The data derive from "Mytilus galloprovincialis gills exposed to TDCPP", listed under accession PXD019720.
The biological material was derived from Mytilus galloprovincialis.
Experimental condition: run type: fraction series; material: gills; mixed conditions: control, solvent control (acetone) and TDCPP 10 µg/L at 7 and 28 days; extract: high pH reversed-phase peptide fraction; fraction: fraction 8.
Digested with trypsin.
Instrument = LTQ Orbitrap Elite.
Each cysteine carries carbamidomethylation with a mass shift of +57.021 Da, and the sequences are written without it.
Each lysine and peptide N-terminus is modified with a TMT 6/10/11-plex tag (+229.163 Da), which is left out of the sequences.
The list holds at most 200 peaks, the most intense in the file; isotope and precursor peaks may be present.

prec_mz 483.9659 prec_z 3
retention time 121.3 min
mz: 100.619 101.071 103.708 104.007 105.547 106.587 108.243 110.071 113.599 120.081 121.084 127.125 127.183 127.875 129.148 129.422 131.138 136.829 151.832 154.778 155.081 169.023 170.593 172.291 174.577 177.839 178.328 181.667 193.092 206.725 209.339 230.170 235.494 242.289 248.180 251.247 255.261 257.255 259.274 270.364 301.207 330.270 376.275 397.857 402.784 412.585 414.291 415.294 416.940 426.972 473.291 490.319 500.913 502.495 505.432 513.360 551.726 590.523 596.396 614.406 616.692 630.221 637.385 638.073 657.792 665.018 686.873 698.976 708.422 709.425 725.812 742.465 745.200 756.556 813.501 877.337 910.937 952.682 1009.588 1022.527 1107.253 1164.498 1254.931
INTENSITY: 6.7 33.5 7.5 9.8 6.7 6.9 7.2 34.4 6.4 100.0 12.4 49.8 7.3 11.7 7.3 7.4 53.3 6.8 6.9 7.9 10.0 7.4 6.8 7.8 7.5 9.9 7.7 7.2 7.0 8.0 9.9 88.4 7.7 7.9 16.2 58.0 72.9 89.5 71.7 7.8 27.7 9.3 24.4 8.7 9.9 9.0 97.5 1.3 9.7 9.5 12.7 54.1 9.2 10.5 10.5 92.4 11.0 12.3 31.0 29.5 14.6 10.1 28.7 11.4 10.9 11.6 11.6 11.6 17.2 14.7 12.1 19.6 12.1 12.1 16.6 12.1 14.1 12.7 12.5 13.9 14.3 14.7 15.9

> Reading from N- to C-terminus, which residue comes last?
K, that is, lysine.

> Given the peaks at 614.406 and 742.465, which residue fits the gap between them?
Observed difference: 128.059. Matching residue: glutamine (Q). Residue mass: 128.059.

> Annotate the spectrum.
y1 +K = 376.275, y2 +N = 490.319, y3 +F = 637.385, y4 +A = 708.422, b1 +A = 301.207, b2 +L = 414.291, b3 +V = 513.360, b4 +T = 614.406, b5 +Q = 742.465, b6 +A = 813.501, y2-NH3 = 473.291, b4-H2O = 596.396, imm(Q) = 101.071, imm(F) = 120.081, whole tag = 230.170, tag reporter = 127.125, tag reporter = 131.138, imm(F) iso1 = 121.084, b2 iso1 = 415.294, y4 iso1 = 709.425

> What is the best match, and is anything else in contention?
ALVTQAFNK (prob. 99%)

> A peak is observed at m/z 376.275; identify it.
m/z 376.275 is assigned as y1, that is, the last residue (K), charge 1+.